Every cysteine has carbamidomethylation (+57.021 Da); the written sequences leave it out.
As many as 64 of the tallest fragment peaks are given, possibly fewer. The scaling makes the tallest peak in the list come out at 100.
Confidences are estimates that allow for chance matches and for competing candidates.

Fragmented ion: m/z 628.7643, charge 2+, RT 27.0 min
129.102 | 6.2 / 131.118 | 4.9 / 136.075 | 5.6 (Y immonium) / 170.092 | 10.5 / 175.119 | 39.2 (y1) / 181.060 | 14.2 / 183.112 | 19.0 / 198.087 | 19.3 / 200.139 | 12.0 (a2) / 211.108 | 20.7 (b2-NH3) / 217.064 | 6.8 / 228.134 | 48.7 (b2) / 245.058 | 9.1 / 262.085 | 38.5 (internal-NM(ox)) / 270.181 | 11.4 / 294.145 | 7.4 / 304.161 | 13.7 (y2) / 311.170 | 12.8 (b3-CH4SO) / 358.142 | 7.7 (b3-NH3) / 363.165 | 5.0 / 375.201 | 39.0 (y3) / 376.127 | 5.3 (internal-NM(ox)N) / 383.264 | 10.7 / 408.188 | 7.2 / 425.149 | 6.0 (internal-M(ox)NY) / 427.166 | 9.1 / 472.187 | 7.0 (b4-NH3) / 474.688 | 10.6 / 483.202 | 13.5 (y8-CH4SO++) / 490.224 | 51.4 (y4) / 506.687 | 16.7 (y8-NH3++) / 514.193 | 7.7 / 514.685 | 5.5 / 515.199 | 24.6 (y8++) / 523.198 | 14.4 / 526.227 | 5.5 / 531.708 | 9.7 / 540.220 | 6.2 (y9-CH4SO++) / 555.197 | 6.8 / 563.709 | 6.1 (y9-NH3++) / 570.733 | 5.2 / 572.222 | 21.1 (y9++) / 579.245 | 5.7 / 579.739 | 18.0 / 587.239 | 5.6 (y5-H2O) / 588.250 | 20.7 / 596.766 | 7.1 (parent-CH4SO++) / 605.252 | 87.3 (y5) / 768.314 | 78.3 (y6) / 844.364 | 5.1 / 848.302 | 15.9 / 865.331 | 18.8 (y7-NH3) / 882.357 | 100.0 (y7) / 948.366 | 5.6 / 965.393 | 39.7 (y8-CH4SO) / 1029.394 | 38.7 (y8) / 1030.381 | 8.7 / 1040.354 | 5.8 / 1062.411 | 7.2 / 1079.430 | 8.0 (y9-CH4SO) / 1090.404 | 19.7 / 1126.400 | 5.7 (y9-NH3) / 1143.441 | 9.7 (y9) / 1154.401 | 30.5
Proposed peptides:
* LNM(ox)NYDDAER	very high, 99%
PTMs: oxidation on M3
Elemental formula: C50H77N15O21S
Mass error: +0.1 ppm
Bond coverage: 9 of 9
Source protein: Eukaryotic translation initiation factor 3 subunit E (AXG93_3960s1480, A0A176VI58)
Location: 365-374
Organism: Marchantia polymorpha
Precursor neutral mass: 1255.514 Da
Residues the ladder does not order: none

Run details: Species: Marchantia polymorpha. Recorded for this sample: run type: fraction series; material: thallus with rhizoids; pooled conditions: Tak-1, Tak-2, Mpfer-1, Mpmri-1; extract: strong cation exchange fractionation; fraction: SCX fraction 5. Digestion: trypsin. Acquisition: HCD on Q Exactive Plus.